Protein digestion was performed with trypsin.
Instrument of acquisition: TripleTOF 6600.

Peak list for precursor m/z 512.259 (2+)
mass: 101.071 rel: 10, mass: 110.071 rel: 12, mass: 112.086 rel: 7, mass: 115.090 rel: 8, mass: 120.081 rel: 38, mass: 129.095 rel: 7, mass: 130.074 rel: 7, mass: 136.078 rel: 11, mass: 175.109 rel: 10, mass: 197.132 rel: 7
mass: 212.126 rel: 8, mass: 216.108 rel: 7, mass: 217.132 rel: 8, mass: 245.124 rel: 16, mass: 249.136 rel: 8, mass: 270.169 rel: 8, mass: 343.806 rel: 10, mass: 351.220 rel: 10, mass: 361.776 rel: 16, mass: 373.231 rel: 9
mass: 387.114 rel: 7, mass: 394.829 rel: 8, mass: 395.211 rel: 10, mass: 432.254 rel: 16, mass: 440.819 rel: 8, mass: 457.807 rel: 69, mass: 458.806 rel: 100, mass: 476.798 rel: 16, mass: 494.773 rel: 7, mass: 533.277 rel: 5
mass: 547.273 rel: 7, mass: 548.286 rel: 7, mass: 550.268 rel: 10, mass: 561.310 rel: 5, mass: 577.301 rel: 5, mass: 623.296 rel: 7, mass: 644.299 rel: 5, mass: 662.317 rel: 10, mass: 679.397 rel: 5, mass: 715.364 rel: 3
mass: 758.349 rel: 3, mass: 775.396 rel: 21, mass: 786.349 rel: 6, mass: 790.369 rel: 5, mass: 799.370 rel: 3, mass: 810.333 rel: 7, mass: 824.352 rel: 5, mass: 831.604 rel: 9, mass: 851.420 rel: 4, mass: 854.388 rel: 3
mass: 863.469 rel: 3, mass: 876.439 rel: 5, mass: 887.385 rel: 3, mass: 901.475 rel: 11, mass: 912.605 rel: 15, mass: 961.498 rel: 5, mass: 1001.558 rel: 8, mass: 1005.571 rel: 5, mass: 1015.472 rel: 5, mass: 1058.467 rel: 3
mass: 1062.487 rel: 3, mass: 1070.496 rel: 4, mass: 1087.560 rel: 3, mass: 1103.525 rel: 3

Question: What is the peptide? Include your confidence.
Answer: {"FTLDDGLSR": "almost certain, 99%"}

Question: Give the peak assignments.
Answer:
  432.254 y4
  547.273 y5
  662.317 y6
  775.396 y7
  876.439 y8
  245.124 y2-NH3
  644.299 y6-H2O
  112.086 immonium R-NH3
  120.081 immonium F

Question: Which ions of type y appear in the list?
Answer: y4, y5, y6, y7 and y8.

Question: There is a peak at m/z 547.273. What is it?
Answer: That peak, m/z 547.273, is y5: the last 5 residues (DGLSR), charge 1+.

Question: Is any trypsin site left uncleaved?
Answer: The peptide contains none.

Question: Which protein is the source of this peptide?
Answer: Valine--tRNA ligase (valS, Q8NN37), residues 162 to 170.